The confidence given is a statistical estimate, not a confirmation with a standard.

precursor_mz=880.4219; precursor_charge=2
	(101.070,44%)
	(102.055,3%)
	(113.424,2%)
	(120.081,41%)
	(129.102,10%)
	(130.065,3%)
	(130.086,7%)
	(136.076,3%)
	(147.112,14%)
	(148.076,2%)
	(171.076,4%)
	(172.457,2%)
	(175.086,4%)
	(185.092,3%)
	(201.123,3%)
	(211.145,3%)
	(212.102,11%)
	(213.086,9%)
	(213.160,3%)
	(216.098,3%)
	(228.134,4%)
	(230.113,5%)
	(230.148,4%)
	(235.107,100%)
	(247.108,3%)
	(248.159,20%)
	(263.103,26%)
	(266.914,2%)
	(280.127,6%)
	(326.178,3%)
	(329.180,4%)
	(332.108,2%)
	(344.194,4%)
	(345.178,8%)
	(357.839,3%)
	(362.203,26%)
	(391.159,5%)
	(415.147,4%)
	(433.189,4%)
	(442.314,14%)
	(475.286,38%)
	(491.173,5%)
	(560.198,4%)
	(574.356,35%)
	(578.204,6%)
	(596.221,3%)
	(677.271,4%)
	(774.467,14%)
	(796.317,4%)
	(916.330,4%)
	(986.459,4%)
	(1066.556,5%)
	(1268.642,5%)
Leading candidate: DFQTSDEYTVVLNTK
Confidence in the match: very high
PTMs: none
Chemical formula: C77H118N18O29
Precursor error: -1.1 ppm
Explained intensity: 80%
Cleavages seen: 9 of 14
Protein: DUF2259 domain-containing protein (HMPREF9195_00234, A0AA87NRG4)
Protein positions: 130-144
Precursor neutral mass: 1758.829 Da
Interpreted peaks:
ion	m/z
y1	147.112
y2	248.159
y3	362.203
y4	475.286
y5	574.356
y7	774.467
y11	1268.642
b2	263.103
b3	391.159
y1-H2O	129.102
y1-NH3	130.086
y2-H2O	230.148
y3-H2O	344.194
y3-NH3	345.178
a2	235.107
internal-TV	201.123
internal-QT-H2O	212.102
internal-VL	213.160
internal-NT	216.098
internal-LN	228.134
internal-QT	230.113
internal-LNT	329.180
internal-SDE	332.108
imm(Q)	101.070
imm(E)	102.055
imm(F)	120.081
imm(Y)	136.076

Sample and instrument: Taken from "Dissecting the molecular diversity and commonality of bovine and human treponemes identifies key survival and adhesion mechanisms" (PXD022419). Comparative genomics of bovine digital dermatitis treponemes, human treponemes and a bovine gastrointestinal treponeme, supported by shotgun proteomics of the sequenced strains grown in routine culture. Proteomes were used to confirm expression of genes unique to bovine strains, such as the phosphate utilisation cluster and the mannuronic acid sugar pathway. The peptides come from proteins digested with trypsin. Instrument used: Q Exactive.